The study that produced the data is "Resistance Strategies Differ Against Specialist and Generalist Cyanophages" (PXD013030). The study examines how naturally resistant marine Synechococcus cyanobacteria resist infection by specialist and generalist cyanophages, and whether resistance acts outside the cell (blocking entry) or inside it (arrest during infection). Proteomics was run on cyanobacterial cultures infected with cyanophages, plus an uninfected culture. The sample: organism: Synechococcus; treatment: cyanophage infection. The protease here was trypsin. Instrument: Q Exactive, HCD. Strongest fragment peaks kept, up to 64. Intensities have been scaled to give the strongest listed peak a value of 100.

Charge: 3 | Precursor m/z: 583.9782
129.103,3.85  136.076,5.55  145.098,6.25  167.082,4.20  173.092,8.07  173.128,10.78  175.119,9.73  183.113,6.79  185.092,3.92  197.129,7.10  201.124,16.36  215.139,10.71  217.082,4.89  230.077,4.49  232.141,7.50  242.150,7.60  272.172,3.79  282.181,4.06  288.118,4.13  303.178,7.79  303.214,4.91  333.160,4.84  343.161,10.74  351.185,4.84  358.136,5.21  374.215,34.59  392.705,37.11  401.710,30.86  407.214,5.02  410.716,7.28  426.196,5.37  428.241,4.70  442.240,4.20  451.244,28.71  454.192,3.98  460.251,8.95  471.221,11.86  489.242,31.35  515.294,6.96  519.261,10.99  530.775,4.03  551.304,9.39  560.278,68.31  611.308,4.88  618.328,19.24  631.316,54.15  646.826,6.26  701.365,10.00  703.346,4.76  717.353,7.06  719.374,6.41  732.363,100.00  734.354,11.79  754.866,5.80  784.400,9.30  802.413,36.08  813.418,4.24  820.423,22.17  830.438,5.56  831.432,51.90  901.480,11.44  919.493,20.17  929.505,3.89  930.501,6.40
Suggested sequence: M[+15.9949]K[+57.0215]SVVTTVVTAADAAGR
Reliability: 60%
Alternatives: [+57.0215]-M[+15.9949]KSVVTTVVTAADAAGR (prob. 15%)
Too few site-determining ions to place the modification firmly.
Fragment matches for the first candidate:
  175.119 y(1) +R
  232.141 y(2) +G
  303.178 y(3) +A
  374.215 y(4) +A
  489.242 y(5) +D
  560.278 y(6) +A
  631.316 y(7) +A
  732.363 y(8) +T
  831.432 y(9) +V
  930.501 y(10) +V
  333.160 b(2) +M[+15.9949]K[+57.0215]
  167.082 b(2)(2+)
  519.261 b(4) +SV
  618.328 b(5) +V
  719.374 b(6) +T
  820.423 b(7) +T
  410.716 b(7)(2+)
  919.493 b(8) +V
  460.251 b(8)(2+)
  813.418 y(9)-H2O
  407.214 y(9)-H2O(2+)
  701.365 b(6)-H2O
  351.185 b(6)-H2O(2+)
  802.413 b(7)-H2O
  401.710 b(7)-H2O(2+)
  901.480 b(8)-H2O
  451.244 b(8)-H2O(2+)
  551.304 b(10)-H2O(2+)
  145.098 internal TA-CO
  173.092 internal TA
  173.128 internal VT-CO
  183.113 internal VT-H2O
  201.124 internal VT